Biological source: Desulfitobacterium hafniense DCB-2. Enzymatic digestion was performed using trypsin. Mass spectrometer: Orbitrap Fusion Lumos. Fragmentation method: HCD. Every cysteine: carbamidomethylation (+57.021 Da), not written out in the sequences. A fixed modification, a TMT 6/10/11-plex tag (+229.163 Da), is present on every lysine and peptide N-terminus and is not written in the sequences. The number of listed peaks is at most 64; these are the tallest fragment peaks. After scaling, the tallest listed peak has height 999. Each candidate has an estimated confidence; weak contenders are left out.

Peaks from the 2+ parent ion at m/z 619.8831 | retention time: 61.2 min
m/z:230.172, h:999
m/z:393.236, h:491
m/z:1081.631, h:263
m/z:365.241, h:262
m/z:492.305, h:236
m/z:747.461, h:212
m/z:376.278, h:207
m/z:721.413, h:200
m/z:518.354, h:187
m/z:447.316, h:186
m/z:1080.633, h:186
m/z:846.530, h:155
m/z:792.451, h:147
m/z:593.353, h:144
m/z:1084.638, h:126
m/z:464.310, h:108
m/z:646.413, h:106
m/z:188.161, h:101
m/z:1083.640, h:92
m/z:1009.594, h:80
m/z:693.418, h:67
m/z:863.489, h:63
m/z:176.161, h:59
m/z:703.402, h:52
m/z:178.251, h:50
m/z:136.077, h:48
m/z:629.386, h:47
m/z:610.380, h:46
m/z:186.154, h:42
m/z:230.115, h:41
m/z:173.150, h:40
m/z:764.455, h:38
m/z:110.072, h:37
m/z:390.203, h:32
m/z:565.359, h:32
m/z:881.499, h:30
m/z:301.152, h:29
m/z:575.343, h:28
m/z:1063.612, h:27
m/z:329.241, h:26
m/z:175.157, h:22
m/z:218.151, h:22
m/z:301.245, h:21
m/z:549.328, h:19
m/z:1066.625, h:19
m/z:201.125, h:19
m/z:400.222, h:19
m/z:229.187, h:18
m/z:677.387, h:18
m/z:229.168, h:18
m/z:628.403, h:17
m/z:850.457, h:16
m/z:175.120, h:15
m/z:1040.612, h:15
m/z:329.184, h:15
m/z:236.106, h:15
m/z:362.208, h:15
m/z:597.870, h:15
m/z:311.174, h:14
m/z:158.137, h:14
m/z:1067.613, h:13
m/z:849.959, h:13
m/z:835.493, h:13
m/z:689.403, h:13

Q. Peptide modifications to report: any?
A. Nope.

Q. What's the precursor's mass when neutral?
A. 1237.752 Da. Working: subtract the proton mass 1.00728 from the m/z, then multiply by 2.

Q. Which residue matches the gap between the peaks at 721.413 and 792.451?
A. For a gap of 71.038, the match is alanine (A), with residue mass 71.037.

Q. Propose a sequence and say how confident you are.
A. YVTQAAK, probability 0.99

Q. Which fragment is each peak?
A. cleaved tag = 230.17, b1 = 393.24, a1 = 365.24, b2 = 492.31, y5 = 747.46, y1 = 376.28, b4 = 721.41, y3 = 518.35, y2 = 447.32, y6 = 846.53, b5 = 792.45, b3 = 593.35, a2 = 464.31, y4 = 646.41, a4 = 693.42, b6 = 863.49, b4-H2O = 703.40, immonium Y = 136.08, y4-NH3 = 629.39, internal-TQ = 230.12, a5 = 764.46, a3 = 565.36, internal-TQA = 301.15, b3-H2O = 575.34, internal-VT = 201.13, internal-VTQA = 400.22, y4-H2O = 628.40, internal-VTQ = 329.18, internal-VTQ-H2O = 311.17, a6 = 835.49

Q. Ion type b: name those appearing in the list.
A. b1, b2, b3, b4, b5 and b6.

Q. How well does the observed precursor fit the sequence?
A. Against the calculated m/z of 619.8791, the error is +6.5 ppm.